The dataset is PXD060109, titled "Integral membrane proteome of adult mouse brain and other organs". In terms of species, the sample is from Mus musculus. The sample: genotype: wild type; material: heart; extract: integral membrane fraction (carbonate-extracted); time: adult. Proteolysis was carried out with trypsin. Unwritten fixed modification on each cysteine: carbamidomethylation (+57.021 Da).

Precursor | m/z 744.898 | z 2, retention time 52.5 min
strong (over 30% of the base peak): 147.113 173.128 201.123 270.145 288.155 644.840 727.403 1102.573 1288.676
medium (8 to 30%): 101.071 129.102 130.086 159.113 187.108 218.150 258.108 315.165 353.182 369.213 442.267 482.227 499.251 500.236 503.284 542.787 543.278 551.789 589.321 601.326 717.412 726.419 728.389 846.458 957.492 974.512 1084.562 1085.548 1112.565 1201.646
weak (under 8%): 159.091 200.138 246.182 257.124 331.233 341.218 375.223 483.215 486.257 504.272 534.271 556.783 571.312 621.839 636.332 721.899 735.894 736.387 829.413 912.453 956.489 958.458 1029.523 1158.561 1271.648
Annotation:
ion	m/z
y1 +K	147.113
y2 +A	218.150
y3 +I	331.233
y5 +ET(fo)	589.321
y6 +K	717.412
y7 +E	846.458
y8 +Q	974.512
y9 +Q	1102.573
y9²⁺	551.789
y10 +V	1201.646
y10²⁺	601.326
y11 +S	1288.676
y11²⁺	644.840
b2 +SI	201.123
b3 +S	288.155
b9	1029.523
b10 +T(fo)	1158.561
b11 +I	1271.648
b11²⁺	636.332
y1-H2O	129.102
y1-NH3	130.086
y2-H2O	200.138
y4-H2O	442.267
y5-H2O	571.312
y8-NH3	957.492
y9-H2O	1084.562
y9-NH3	1085.548
y9-H2O²⁺	542.787
y9-NH3²⁺	543.278
b3-H2O	270.145
b4-H2O	369.213
a2	173.128
prec-H2O²⁺	735.894
prec-NH3²⁺	736.387
internal SV-CO	159.113
internal SV	187.108
internal QQ	257.124
internal QE	258.108
internal SVQ	315.165
immonium Q	101.071
Likeliest peptide: SISVQQEKET(fo)IAK
Estimated confidence: 0.90
PTMs: formylation on T10; Molecular formula: C63H109N17O24; Matched intensity: 78%; Backbone bonds with an ion: 11 of 12; Stretches of unproven order: S1-I2